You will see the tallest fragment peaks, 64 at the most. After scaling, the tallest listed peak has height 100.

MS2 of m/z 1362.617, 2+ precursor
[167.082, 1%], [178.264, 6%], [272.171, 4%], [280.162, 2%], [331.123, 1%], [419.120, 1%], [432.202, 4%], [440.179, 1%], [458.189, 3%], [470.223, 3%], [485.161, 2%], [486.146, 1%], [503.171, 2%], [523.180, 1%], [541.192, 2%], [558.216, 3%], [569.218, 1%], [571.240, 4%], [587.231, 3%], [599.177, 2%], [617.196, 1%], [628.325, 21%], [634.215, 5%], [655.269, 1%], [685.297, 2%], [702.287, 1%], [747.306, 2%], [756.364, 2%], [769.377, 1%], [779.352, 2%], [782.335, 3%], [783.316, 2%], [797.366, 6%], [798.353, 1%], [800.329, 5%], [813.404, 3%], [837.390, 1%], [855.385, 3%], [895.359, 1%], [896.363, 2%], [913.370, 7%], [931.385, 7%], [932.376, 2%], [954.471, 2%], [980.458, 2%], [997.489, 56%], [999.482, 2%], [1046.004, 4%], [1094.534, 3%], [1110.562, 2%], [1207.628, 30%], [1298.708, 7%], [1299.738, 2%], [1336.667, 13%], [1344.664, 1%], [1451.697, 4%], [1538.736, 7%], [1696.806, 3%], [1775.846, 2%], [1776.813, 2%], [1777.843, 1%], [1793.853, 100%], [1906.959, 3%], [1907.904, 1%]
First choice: GDSQDMPSLPGTSDEPIPSGQPVC(+57.02)PR - 0.99
PTMs: carbamidomethylation on C24
Formula: C112H178N32O43S2
Theoretical neutral mass: 2723.2167 Da
Cleavages seen: 14 of 25
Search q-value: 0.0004
Protein: Germ cell nuclear acidic protein (Gcna, A0A1D9BZF0)
Residues: 447-472
Taxon: Mus musculus
Peak identities: 272.171 [y2] | 331.123 [int DSQ] | 432.202 [y3] | 458.189 [int PGTSD] | 485.161 [b5-H2O] | 486.146 [b5-NH3] | 503.171 [b5] | 587.231 [int PGTSDE] | 628.325 [y5] | 634.215 [b6] | 813.404 [y7] | 913.370 [b9-H2O] | 931.385 [b9] | 980.458 [y9-NH3] | 997.489 [y9] | 1046.004 [y20(2+)] | 1110.562 [y10] | 1207.628 [y11] | 1336.667 [y12] | 1451.697 [y13] | 1538.736 [y14] | 1696.806 [y16] | 1775.846 [y17-H2O] | 1776.813 [y17-NH3] | 1793.853 [y17]

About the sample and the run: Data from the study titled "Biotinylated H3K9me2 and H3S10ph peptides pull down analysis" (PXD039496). The sample is from Mus musculus. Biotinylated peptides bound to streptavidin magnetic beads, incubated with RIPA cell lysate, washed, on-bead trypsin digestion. The sample: strain: EGFP-SSC cell line; material: spermatogonial stem cell lysate; treatment: H3K9me2 peptide bait; time: 48 h differentiation co-culture; extract: biotin-streptavidin peptide pull-down, on-bead digest. Digestion protease: trypsin. Instrument: Orbitrap Fusion Lumos. The peak lists were processed by MaxQuant, which moves fragments of known charge to their 1+ m/z.